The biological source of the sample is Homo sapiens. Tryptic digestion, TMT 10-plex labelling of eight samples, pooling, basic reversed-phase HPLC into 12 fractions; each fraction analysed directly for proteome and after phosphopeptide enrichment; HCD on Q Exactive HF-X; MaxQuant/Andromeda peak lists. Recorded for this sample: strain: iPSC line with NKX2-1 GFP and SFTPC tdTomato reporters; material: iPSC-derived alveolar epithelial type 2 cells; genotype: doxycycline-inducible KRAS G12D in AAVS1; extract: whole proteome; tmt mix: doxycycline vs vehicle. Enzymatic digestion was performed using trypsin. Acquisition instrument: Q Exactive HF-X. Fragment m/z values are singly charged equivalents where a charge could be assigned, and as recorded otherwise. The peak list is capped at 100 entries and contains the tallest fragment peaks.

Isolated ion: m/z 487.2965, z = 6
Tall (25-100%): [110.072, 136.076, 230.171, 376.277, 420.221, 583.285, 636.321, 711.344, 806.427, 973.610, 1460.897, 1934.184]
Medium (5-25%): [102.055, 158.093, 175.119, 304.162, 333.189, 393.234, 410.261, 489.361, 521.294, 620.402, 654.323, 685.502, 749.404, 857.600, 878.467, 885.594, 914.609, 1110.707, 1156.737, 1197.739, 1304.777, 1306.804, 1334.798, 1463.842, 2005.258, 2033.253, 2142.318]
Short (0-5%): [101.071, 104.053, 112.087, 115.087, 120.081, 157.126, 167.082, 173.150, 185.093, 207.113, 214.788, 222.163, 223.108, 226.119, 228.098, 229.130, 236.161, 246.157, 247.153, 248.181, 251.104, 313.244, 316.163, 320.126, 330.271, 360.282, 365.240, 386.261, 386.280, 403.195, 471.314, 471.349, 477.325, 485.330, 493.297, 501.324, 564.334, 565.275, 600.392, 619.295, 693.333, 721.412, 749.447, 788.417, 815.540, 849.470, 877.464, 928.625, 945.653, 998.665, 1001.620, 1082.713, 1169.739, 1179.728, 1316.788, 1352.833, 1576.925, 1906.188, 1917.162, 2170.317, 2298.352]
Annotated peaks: 101.071 (Q immonium), 102.055 (E immonium), 104.053 (M immonium), 110.072 (H immonium), 230.171 (whole tag), 376.277 (y1), 471.314 (b2), 471.349 (y2-H2O), 489.361 (y2), 600.392 (int(ELK(+229.16))), 620.402 (y3), 749.447 (y4), 857.600 (a4), 885.594 (b4), 1082.713 (a6), 1110.707 (b6), 1169.739 (a7), 1179.728 (b7-H2O), 1197.739 (b7), 1306.804 (a8), 1316.788 (b8-H2O), 1334.798 (b8), 1463.842 (b9), 1576.925 (b10), 1906.188 (a11), 1917.162 (b11-NH3), 1934.184 (b11), 2005.258 (a12), 2033.253 (b12), 2142.318 (a13), 2170.317 (b13)
Best hit: (+229.16)-LQGK(+229.16)PQSHELK(+229.16)VHEMLK(+229.16), probability 99%
Formula: C120[13C]16H228N30[15N]4O33S
Monoisotopic mass: 2917.7347 Da
Matched intensity: 33%
Cleavages seen: 13 of 16
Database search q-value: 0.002
From protein: NudC domain-containing protein 3 (NUDCD3, Q8IVD9)
Stretches of unproven order: L1-Q2, G3-K4, P5-Q6